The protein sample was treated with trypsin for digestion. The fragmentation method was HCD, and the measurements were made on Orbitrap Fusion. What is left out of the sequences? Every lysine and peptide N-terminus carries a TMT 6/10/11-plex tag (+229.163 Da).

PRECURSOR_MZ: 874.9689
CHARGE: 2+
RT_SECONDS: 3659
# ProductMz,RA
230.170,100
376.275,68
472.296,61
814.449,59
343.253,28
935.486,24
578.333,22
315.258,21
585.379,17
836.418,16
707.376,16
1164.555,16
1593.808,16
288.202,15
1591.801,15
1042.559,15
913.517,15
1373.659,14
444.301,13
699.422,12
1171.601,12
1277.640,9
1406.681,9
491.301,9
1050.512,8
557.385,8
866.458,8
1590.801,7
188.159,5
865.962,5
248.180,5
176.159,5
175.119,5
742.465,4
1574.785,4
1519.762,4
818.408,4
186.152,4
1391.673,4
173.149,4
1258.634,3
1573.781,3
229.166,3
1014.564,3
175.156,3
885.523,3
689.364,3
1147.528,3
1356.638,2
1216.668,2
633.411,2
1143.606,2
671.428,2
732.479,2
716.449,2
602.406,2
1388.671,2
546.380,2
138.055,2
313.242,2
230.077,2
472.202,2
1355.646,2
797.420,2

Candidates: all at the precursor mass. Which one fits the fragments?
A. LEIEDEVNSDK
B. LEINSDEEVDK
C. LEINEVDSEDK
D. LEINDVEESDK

LEINDVEESDK, listed as D. In terms of matched b and y ions, the counts are 12 for A, 12 for B, 14 for C and 20 for D.

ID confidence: almost certain, 99%
Labelled peaks:
230.077: int(ND)
230.170: cleaved tag
315.258: a1
343.253: b1
376.275: y1
444.301: a2
472.202: int(EIND)
472.296: b2
491.301: y2
557.385: a3
578.333: y3
585.379: b3
671.428: a4
689.364: y4-18
699.422: b4
707.376: y4
797.420: b5-17
814.449: b5
818.408: y5-18
836.418: y5
865.962: precursor-18^2+
866.458: precursor-17^2+
885.523: a6
913.517: b6
935.486: y6
1014.564: a7
1042.559: b7
1050.512: y7
1143.606: a8
1147.528: y8-17
1164.555: y8
1171.601: b8
1258.634: b9
1277.640: y9
1355.646: b10-18
1356.638: b10-17
1373.659: b10
1388.671: y10-18
1406.681: y10